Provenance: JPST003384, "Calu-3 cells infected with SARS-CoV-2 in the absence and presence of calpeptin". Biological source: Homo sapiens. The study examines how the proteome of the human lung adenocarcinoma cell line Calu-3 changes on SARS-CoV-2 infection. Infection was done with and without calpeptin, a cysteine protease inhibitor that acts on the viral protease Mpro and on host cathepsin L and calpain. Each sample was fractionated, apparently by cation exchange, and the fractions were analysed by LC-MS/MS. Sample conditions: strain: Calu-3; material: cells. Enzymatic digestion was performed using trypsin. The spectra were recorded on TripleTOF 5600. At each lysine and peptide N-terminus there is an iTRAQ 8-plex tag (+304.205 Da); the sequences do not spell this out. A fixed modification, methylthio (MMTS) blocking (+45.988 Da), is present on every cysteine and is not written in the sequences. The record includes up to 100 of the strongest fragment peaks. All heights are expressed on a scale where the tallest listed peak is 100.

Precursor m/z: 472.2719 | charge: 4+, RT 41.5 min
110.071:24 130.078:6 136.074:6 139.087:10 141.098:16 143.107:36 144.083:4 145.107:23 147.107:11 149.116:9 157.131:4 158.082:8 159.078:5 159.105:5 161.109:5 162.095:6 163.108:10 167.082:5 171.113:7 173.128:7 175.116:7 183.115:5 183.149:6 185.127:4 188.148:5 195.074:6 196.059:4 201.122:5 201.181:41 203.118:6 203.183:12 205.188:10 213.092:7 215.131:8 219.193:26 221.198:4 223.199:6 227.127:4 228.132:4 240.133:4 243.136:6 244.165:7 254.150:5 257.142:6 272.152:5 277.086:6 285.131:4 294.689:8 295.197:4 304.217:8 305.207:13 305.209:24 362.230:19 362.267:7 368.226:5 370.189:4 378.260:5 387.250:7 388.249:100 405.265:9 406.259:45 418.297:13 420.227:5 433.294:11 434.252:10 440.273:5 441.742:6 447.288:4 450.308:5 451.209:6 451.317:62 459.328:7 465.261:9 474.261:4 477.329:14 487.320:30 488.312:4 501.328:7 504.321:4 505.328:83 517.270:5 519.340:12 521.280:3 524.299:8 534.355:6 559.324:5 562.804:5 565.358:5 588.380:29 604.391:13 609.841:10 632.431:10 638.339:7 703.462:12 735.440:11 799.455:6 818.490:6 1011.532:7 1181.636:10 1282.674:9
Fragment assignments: y(1) at 451.32 | y(2) at 588.38 | y(2)++ at 294.69 | y(3) at 735.44 | y(3)++ at 368.23 | y(4)++ at 441.74 | y(5) at 1011.53 | y(6)++ at 562.80 | y(7) at 1181.64 | y(8) at 1282.67 | b(1) at 406.26 | b(2) at 505.33 | b(3) at 604.39 | b(2)-H2O at 487.32 | a(1) at 378.26 | a(2) at 477.33 | H immonium at 110.07 | whole tag at 305.21
Leading candidate: TVVTGIEM(ox)FHK
ID confidence: very high
Mods: oxidation on M8; Molecular formula: C71[13C]14H140N20[15N]2O23S; Theoretical neutral mass: 1885.0593 Da; Intensity explained: 34%; Bond coverage: 10 of 10; Taxon: Homo sapiens; Precursor neutral mass: 1885.058 Da; Order not fixed by the main ion series: none